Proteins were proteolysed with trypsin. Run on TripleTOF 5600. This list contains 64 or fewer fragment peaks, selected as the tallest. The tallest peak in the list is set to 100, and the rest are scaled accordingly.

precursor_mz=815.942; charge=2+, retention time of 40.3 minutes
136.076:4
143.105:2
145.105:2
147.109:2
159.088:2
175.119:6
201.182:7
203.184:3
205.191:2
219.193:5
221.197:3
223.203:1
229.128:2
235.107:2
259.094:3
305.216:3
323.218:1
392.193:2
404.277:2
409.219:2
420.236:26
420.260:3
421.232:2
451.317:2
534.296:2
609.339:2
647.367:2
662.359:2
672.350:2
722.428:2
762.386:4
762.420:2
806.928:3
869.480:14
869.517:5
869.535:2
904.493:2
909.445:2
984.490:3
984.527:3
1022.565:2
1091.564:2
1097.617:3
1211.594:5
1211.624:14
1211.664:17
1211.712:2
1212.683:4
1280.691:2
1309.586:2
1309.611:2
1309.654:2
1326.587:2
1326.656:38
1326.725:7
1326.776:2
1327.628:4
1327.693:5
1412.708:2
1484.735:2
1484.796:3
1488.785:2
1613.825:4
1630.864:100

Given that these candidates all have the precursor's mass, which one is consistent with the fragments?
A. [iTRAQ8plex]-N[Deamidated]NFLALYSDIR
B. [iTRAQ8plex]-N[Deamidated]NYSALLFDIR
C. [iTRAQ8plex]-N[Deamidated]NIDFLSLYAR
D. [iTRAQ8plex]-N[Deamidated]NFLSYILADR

C. Match counts for b and y ions: 4 for A, 4 for B, 13 for C and 4 for D.

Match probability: 99%
Peak assignments: 175.12: y1, 409.22: y3, 609.34: y5, 722.43: y6, 869.48: y7, 984.53: y8, 1097.62: y9, 1211.62: y10, 420.24: b1, 647.37: b3, 762.39: b4, 909.45: b5, 1022.57: b6, 229.13: y2-NH3, 392.19: y3-NH3, 1091.56: b7-H2O, 806.93: parent-H2O^2+, 1630.86: parent, 136.08: imm. Y